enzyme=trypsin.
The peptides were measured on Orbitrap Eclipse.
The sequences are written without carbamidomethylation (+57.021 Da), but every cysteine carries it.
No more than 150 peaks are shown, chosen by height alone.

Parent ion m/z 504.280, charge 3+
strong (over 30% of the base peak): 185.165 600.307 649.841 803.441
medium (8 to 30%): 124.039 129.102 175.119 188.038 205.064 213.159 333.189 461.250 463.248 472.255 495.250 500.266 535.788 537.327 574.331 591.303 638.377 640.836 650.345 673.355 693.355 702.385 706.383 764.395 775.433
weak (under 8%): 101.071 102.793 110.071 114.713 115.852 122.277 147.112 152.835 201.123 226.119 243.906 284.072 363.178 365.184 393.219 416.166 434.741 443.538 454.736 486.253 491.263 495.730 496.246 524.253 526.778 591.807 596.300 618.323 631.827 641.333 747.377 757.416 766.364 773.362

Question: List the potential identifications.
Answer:
* VLVEASHHTPHKR: 0.99

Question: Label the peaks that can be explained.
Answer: 110.071: imm(H), 175.119: y1+, 185.165: a2+, 213.159: b2+, 491.263: y8-H2O++, 500.266: y8++, 526.778: y9-H2O++, 535.788: y9++, 537.327: y4+, 591.303: y10-H2O++, 591.807: y10-H2O++ isotope, 600.307: y10++, 638.377: y5+, 640.836: y11-H2O++, 641.333: y11-H2O++ isotope, 649.841: y11++, 650.345: y11++ isotope, 706.383: y12++, 757.416: y6-H2O+, 775.433: y6+

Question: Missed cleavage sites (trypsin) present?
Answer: Count: 1. Location: after K12.

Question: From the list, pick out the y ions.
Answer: y1, y4, y5, y6, y8, y9, y10, y11 and y12.

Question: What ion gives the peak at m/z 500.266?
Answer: m/z 500.266 is y8++: the last 8 residues (SHHTPHKR), charge 2+.